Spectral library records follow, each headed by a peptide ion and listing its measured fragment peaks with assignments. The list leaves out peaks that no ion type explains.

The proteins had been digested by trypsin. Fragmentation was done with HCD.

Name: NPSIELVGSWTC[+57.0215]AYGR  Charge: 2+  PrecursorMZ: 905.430
136.08; 12 "immonium Y"
175.12; 15 "y1"
195.08; 14 "b2-NH3"
212.10; 40 "b2"
281.12; 40 "b3-H2O"
299.14; 14 "b3"
394.21; 13 "b4-H2O"
541.26; 26 "b5"
727.32; 13 "y6"
913.40; 13 "y7"
1057.45; 100 "y9"
1156.52; 59 "y10"
1269.61; 30 "y11"
1398.66; 48 "y12"
Certainty: 90%

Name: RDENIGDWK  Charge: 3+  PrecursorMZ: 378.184
84.05; 9 "immonium E-H2O"
84.08; 17 "immonium K-NH3"
86.10; 100 "immonium L/I"
87.06; 7 "immonium N"
88.04; 6 "immonium D"
102.06; 6 "immonium E"
112.09; 3 "immonium R-NH3"
129.10; 14 "y1-H2O"
130.09; 10 "y1-NH3"
147.11; 18 "y1"
159.09; 21 "immonium W"
171.11; 4 "internal-IG"
272.14; 12 "b2"
316.17; 5 "y2-NH3"
333.19; 20 "y2"
373.18; 6 "a3"
401.18; 14 "b3"
487.23; 7 "y4-H2O"
498.20; 3 "b4-NH3"
505.24; 14 "y4"
515.22; 35 "b4"
Certainty: 99%

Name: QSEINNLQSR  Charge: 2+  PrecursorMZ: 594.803
84.05; 40 "immonium E-H2O"
86.10; 100 "immonium L/I"
87.06; 53 "immonium N"
101.07; 37 "a1"
102.06; 38 "immonium E"
175.12; 49 "y1"
198.09; 37 "b2-H2O"
216.10; 21 "b2"
262.15; 23 "y2"
327.13; 24 "b3-H2O"
390.21; 24 "y3"
503.29; 23 "y4"
585.80; 66 "p-H2O^2"
617.33; 48 "y5"
731.38; 84 "y6"
844.47; 31 "y7"
973.50; 28 "y8"
Certainty: 99%